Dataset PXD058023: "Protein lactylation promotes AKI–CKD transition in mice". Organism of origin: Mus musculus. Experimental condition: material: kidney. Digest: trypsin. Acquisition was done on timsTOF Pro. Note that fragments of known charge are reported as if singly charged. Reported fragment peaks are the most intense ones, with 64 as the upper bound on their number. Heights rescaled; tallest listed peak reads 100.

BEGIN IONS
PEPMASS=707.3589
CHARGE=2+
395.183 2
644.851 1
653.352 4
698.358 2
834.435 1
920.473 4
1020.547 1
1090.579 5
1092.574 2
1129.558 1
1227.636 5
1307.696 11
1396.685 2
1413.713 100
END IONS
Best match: WHAVSSK[hydroxyisobutyryl]VEER
Confidence in the match: 35%
Peak identities: b3 (395.183) | precursor-H2O(2+) (698.358) | y7 (920.473) | y9 (1090.579) | y10 (1227.636) | precursor (1413.713)